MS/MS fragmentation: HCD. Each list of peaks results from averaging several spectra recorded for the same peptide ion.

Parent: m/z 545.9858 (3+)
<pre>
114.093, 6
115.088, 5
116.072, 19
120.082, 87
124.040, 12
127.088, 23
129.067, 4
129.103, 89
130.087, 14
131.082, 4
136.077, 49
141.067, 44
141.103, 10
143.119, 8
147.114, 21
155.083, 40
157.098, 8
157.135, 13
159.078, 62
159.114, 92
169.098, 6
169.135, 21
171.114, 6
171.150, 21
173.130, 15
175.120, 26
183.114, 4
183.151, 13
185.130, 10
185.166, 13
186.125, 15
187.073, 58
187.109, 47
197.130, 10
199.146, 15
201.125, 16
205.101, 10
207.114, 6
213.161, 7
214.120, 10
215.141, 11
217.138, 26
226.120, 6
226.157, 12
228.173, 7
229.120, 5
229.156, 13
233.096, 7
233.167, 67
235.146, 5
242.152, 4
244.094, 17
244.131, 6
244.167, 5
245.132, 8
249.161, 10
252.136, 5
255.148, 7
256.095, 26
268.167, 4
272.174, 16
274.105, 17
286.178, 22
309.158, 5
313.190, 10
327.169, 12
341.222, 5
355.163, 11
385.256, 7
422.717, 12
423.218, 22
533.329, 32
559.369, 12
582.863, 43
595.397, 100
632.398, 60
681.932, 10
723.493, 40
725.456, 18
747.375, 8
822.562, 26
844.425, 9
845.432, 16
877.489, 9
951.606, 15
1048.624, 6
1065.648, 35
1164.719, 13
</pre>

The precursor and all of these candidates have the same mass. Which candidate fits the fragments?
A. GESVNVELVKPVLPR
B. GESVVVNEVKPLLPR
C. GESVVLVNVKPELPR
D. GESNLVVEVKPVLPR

(B)
Per candidate, the matched b and y ions number 8 for A, 16 for B, 10 for C and 7 for D.

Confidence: 0.99
Ions assigned: [(595.397, "y5"), (159.078, "a2"), (632.398, "y11^2"), (187.073, "b2"), (582.863, "y10^2"), (723.493, "y6"), (1065.648, "y9"), (533.329, "y9^2"), (822.562, "y7"), (256.095, "b3-H2O"), (175.120, "y1"), (286.178, "SVV internal"), (725.456, "y13^2"), (274.105, "b3"), (272.174, "y2"), (951.606, "y8"), (1164.719, "y10"), (355.163, "b4-H2O"), (313.190, "VVN internal"), (681.932, "y12^2"), (255.148, "y2-NH3"), (385.256, "y3"), (1048.624, "y9-NH3"), (268.167, "SVV-H2O internal")]